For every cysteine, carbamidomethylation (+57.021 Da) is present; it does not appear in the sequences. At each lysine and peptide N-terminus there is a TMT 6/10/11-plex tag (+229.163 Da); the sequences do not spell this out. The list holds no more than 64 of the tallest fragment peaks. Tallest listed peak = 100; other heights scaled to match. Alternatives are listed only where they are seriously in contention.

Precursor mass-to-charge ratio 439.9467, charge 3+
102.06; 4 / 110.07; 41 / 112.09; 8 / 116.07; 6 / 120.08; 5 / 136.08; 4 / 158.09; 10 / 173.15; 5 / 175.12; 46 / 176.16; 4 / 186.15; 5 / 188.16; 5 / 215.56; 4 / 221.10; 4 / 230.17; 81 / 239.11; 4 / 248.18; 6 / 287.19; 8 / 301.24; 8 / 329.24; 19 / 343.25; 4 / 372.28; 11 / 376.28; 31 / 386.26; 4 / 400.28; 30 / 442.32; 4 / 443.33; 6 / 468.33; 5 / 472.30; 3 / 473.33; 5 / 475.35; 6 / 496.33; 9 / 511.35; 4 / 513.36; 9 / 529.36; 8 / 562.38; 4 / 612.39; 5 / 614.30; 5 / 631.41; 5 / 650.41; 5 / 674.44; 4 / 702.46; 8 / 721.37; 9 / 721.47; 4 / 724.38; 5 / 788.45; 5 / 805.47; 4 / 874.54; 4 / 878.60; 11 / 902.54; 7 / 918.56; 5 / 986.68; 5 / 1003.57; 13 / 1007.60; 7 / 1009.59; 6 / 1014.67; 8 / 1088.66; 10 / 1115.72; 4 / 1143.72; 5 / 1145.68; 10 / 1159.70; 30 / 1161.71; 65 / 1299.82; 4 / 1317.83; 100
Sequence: GLISGKER (confidence 98%)
Modifications: only the fixed ones
Molecular formula: C52[13C]8H106N14[15N]2O16
Intensity explained: 45%
Bonds covered: 5 of 7
From protein: Nucleolar protein 14 (NOP14, P78316)
Taxon: Homo sapiens
Neutral mass: 1316.818 Da
Fragment assignments: {"immonium E": 102.06, "immonium R-17": 112.09, "y1-17": 158.09, "y1": 175.12, "whole tag": 230.17, "b1": 287.19, "a2": 372.28, "b2": 400.28, "b3": 513.36, "y5-17": 788.45, "y5": 805.47, "y6": 918.56, "a6": 986.68, "b6": 1014.67, "a7": 1115.72, "b7": 1143.72, "precursor": 1317.83}

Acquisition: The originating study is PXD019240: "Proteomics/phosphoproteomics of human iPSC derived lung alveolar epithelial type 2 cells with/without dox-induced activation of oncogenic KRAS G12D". The sample was prepared from Homo sapiens. Recorded for this sample: strain: iPSC line with NKX2-1 GFP and SFTPC tdTomato reporters; material: iPSC-derived alveolar epithelial type 2 cells; genotype: doxycycline-inducible KRAS G12D in AAVS1; extract: whole proteome; tmt mix: doxycycline vs vehicle. Digestion protease: trypsin. Run on Q Exactive HF-X. Fragments with a clear isotope pattern were recalculated as singly charged ions.